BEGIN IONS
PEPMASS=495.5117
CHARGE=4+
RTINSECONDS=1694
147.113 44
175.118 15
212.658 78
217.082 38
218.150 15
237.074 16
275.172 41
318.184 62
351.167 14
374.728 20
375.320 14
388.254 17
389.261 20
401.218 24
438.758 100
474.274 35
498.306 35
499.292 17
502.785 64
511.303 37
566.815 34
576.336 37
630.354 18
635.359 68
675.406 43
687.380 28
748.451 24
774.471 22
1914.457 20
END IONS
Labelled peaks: {"147.11": "y1", "218.15": "y2", "275.17": "y3", "318.18": "b5(2+)", "374.73": "b6(2+)", "388.25": "y4", "438.76": "b7(2+)", "474.27": "b8(2+)", "498.31": "b4", "499.29": "y5-17", "502.79": "b9(2+)", "566.82": "b10(2+)", "630.35": "y6", "635.36": "b5", "687.38": "y7", "748.45": "b6"}
Peptide: REIVHIQAGQC[+57.0215]GNQIGAK
Probability correct: 50%
Other possibilities: REIVHLQAGQC[+57.0215]GNQIGAK 50%
Mass alone cannot separate the I and L versions.

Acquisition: Origin (species): Homo sapiens. Recorded for this sample: strain: SGBS; material: differentiating adipocytes (cells); treatment: adipogenic differentiation; extract: acetyl-lysine immunoaffinity enriched peptides. The proteins were cleaved with trypsin. For these measurements the instrument was Q Exactive HF.